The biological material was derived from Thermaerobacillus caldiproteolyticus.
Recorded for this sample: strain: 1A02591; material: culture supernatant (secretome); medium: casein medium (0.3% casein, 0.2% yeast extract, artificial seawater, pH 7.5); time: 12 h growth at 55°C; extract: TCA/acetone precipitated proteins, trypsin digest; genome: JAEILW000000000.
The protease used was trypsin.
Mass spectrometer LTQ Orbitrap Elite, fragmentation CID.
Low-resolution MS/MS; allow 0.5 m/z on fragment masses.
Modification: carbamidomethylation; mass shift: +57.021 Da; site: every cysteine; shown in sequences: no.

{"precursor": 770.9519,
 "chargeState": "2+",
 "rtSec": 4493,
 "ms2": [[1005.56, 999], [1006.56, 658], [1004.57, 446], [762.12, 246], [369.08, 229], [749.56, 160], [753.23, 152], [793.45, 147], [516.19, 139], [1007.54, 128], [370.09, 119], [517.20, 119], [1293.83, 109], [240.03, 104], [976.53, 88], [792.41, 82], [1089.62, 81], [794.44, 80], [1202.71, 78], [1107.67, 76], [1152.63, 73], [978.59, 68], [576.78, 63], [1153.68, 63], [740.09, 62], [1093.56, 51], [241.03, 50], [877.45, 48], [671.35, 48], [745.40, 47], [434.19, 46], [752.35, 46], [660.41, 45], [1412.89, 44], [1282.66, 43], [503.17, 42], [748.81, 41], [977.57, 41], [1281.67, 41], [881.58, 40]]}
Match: KPIIISNDLLGEKT
Confidence: 99%
PTMs: none
Chemical formula: C69H121N17O22
Precursor error: +1.3 ppm
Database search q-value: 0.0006
Source protein: Bacillithiol biosynthesis deacetylase BshB1 (HNR31_001830, A0A7V9Z6N3)
Position in protein: 223-236
Species: Thermaerobacillus caldiproteolyticus
Neutral mass: 1539.889 Da
Stretches of unproven order: P2-I3, S6-D8, G11-E12, K13-T14
Labelled peaks: 434.19 (y_4), 660.41 (y_6), 976.53 (y_9), 1089.62 (y_10), 1202.71 (y_11), 1412.89 (y_13), 881.58 (b_8), 1107.67 (b_10), 1293.83 (b_12), 749.56 (b_7-NH3), 762.12 (precursor-H2O(2+))